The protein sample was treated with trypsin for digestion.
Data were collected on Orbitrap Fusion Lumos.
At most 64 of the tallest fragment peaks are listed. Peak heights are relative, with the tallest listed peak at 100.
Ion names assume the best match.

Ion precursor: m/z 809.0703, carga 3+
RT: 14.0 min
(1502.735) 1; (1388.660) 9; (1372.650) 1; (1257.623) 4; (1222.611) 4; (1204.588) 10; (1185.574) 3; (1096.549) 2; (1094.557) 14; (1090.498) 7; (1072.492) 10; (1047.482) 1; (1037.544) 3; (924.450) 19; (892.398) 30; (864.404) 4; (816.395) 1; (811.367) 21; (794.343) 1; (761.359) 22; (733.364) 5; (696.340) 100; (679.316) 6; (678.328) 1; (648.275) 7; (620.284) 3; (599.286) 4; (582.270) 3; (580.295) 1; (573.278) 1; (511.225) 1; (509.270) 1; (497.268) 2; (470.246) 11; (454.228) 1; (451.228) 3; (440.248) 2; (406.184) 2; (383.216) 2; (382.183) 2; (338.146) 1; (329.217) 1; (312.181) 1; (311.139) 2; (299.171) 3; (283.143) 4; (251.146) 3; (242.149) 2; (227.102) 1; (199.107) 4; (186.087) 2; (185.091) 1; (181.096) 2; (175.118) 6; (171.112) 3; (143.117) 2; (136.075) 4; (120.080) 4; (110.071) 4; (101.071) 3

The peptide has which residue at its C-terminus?
R, arginine.

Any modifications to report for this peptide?
No modifications to list.

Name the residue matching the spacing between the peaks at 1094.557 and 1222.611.
The gap amounts to 128.054; the matching residue is glutamine (Q) at residue mass 128.059.

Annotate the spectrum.
175.118 -> y1 +R | 312.181 -> y2 +H | 383.216 -> y3 +A | 470.246 -> y4 +S | 599.286 -> y5 +E | 696.340 -> y6 +P | 811.367 -> y7 +D | 406.184 -> y7++ | 924.450 -> y8 +L | 1037.544 -> y9 +L | 1094.557 -> y10 +G | 1222.611 -> y11 +Q | 311.139 -> b2 +FY | 648.275 -> b5 +AEH | 761.359 -> b6 +L | 892.398 -> b7 +M | 1090.498 -> b9 +PT | 1388.660 -> b12 +LQG | 678.328 -> y6-H2O | 679.316 -> y6-NH3 | 794.343 -> y7-NH3 | 1072.492 -> b9-H2O | 1185.574 -> b10-H2O | 283.143 -> a2 | 620.284 -> a5 | 733.364 -> a6 | 864.404 -> a7 | 143.117 -> internal GL-CO | 171.112 -> internal GL | 181.096 -> internal PT-H2O | 186.087 -> internal QG | 199.107 -> internal PT | 227.102 -> internal PE | 242.149 -> internal LQ | 299.171 -> internal LQG | 338.146 -> internal AEH | 440.248 -> internal PTLQ | 451.228 -> internal AEHL | 497.268 -> internal PTLQG | 101.071 -> imm Q | 110.071 -> imm H | 120.080 -> imm F | 136.075 -> imm Y

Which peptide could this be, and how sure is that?
  FYAEHLMPTLQGLLDPESAHR [0.99]